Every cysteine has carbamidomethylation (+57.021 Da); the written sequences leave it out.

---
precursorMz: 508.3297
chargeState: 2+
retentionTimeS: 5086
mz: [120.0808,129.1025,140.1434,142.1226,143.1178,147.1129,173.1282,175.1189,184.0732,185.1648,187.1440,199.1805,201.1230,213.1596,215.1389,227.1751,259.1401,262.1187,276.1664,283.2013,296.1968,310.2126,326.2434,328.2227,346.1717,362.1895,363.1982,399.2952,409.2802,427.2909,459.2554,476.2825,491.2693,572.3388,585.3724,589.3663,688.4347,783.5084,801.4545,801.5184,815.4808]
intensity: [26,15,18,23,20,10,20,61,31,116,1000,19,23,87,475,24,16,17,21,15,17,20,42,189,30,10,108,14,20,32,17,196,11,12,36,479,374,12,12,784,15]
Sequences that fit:
* TILVLLSTR (99%)
Calculated mass: 1014.6437 Da; Bond coverage: 7 of 8; Measured neutral mass: 1014.645 Da; Stretches of unproven order: T1-I2
Interpreted peaks:
  173.13 int LS-CO
  175.12 y1+
  185.16 int LV-CO
  187.14 a2+
  199.18 int IL-CO
  201.12 int LS
  213.16 int LV
  215.14 b2+
  227.18 int IL
  259.14 y2-NH3+
  276.17 y2+
  310.21 b3-H2O+
  326.24 int ILV
  328.22 b3+
  346.17 y3-NH3+
  363.20 y3+
  399.30 a4+
  409.28 b4-H2O+
  427.29 b4+
  459.26 y4-NH3+
  476.28 y4+
  572.34 y5-NH3+
  589.37 y5+
  688.43 y6+
  783.51 y7-H2O+
  801.52 y7+

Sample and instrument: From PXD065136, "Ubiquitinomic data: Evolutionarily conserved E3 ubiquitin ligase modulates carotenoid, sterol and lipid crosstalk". The sample derives from Phaffia rhodozyma. Conditions of this sample: strain: CBS 6938; genotype: wild type; material: cells; time: 12 h culture; extract: K-ε-GG ubiquitin remnant peptide enrichment. Digestion of the proteins employed trypsin. MS/MS on Q Exactive HF-X, fragmentation by HCD.